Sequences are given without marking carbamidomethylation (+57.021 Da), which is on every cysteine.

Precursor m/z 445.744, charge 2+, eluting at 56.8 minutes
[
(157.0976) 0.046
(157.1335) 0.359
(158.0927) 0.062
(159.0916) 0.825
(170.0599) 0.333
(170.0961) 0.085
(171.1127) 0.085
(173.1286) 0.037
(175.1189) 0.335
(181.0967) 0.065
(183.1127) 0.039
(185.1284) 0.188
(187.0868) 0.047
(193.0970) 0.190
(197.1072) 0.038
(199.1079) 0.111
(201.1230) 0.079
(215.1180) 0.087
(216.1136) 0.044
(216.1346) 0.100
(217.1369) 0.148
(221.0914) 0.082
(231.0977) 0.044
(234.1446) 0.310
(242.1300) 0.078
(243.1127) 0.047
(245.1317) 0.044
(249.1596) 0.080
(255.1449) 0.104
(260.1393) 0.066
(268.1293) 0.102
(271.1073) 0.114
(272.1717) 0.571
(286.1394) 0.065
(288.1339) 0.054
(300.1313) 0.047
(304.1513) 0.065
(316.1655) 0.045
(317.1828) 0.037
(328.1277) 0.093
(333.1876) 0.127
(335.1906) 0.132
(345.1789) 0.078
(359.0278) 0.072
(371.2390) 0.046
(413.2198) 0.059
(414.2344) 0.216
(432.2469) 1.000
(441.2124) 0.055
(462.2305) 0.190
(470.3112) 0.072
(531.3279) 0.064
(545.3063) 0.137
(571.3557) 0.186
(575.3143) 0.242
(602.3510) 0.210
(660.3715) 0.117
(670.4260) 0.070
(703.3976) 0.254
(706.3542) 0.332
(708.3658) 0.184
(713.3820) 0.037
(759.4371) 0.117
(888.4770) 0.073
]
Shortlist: {"WTGIPTSK at M+1": "85%", "something else": "15%"}
Mods: none
Elemental formula: C41H64N10O12
Theoretical neutral mass: 888.4705 Da
Intensity explained: 36%
Order taken from the database: G3-I4, S7-K8
Peak annotations:
| m/z | ion |
|---|---|
| 432.2469 | y4 |
| 159.0916 | Imm-W |
| 234.1446 | y2 |
| 703.3976 | y7 |
| 414.2344 | y4-H2O |
| 602.3510 | y6 |
| 335.1906 | y3 |
| 268.1293 | internal PTS-H2O |
| 216.1346 | y2-H2O |
| 260.1393 | a2 |
| 286.1394 | internal PTS |
| 288.1339 | b2 |
| 317.1828 | y3-H2O |
Probable second peptide in the scan: ALMLEGTR [z=2] - y1 175.1189, b2 185.1284, y3 333.1876, y4 462.2305, y5 575.3143, y6 706.3542

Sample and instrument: The study covers Alteromonas macleodii and Ruegeria pomeroyi DSS-3. Recorded for this sample: strain: DSS-3; material: cells; medium: glucose + acetate. Protein cleavage by trypsin. MS instrument: Orbitrap Fusion.